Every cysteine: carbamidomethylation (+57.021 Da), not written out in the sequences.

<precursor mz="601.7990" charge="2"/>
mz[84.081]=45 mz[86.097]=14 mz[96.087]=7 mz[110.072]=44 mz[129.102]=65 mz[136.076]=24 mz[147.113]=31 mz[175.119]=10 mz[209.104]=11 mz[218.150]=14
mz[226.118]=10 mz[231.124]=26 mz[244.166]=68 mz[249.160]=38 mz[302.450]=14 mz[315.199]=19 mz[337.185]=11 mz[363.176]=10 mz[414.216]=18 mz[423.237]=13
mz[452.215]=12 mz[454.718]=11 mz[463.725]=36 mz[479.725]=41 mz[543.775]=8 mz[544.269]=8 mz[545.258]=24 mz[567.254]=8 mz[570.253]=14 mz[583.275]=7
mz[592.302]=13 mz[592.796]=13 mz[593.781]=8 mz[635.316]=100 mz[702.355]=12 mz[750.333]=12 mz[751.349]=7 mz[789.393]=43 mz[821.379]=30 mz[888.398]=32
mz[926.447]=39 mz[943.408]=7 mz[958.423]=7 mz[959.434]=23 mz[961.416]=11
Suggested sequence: IYHSHIDAPK + a sodium ion in place of a proton (+21.982 Da) (site open) (prob. 90%)
Fragment matches: 147.113 [y1], 244.166 [y2], 315.199 [y3], 452.215 [y4], 702.355 [y6], 789.393 [y7], 926.447 [y8], 463.725 [y8 2+], 545.258 [y9 2+], 414.216 [b3], 888.398 [b7], 959.434 [b8], 129.102 [y1-H2O], 454.718 [y8-H2O 2+], 249.160 [a2], 592.796 [prec-H2O 2+], 84.081 [immonium K-NH3], 86.097 [immonium L/I], 110.072 [immonium H], 136.076 [immonium Y]

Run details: Taxon: Homo sapiens. Conditions of this sample: material: depleted plasma; time: baseline; treatment: none (pre-treatment); clinical group: axial spondyloarthritis, responder. Digestion of the proteins employed trypsin. For these measurements the instrument was Q Exactive HF.